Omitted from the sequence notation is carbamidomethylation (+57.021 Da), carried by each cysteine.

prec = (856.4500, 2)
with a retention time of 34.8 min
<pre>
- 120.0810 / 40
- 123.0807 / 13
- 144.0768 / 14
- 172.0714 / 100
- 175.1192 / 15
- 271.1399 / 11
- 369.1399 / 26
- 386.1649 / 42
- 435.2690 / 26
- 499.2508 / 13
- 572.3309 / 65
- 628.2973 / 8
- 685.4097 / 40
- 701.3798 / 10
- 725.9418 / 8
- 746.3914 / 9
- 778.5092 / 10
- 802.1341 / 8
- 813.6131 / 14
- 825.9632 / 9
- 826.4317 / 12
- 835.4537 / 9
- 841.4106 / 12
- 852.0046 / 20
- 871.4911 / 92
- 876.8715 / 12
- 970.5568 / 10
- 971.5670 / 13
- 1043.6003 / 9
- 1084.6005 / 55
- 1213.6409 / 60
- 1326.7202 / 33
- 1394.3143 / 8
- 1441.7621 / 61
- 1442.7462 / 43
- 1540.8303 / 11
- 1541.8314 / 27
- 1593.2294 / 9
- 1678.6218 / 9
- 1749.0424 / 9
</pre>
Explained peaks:
y1	175.12
y3	435.27
y4	572.33
y5	685.41
y6	871.49
y7	970.56
y8	1084.60
y9	1213.64
y10	1326.72
y11	1441.76
y12	1540.83
b1	172.07
b2	271.14
b3	386.16
b4	499.25
b5	628.30
b7	841.41
b3-NH3	369.14
a1	144.08
imm(F)	120.08
Best match: (carb)-QVDLENVWLHFIR (very high, 99%)
Calculated monoisotopic mass: 1710.8842 Da; Mass error: +0.7 ppm; Explained intensity: 74%; Backbone bonds with an ion: 11 of 12; Order taken from the database: F11-I12

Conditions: The sample under study is from Homo sapiens. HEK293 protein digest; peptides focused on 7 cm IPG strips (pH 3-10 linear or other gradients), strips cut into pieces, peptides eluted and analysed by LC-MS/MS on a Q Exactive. Sample details: run type: fraction series; strain: HEK293; material: cells; fraction: 08. Proteolytic enzyme: trypsin. Fragmented using HCD.